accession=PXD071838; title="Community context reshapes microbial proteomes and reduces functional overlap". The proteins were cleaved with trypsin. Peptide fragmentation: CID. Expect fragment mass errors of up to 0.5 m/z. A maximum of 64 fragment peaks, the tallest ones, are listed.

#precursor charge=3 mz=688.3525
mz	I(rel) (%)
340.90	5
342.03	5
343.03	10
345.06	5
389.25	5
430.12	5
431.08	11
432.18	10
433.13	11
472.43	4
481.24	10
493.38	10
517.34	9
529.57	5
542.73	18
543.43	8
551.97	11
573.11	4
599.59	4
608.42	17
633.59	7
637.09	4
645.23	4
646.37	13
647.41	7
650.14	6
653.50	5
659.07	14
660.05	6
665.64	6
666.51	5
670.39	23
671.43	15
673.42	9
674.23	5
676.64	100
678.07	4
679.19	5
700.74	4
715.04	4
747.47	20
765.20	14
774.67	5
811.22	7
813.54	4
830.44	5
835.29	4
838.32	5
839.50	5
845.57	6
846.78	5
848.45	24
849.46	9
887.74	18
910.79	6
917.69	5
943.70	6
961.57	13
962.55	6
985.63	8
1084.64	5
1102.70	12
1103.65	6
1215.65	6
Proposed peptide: FPEMLVGAGTVLTTEQVDR
Estimated confidence: 0.99
Mods: none; Molecular formula: C90H147N23O30S; Monoisotopic mass: 2062.0405 Da; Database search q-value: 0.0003; Order taken from the database: F1-V11, D18-R19
Fragment matches: 389.25 [y3] | 517.34 [y4] | 646.37 [y5] | 747.47 [y6] | 848.45 [y7] | 961.57 [y8] | 481.24 [y8++] | 1102.70 [b11] | 551.97 [b11++] | 1215.65 [b12] | 608.42 [b12++] | 659.07 [b13++] | 887.74 [b17++] | 830.44 [y7-H2O] | 985.63 [b10-H2O] | 493.38 [b10-H2O++] | 1084.64 [b11-H2O] | 765.20 [b15-H2O++] | 849.46 [y7 isotope] | 962.55 [y8 isotope] | 1103.65 [b11 isotope]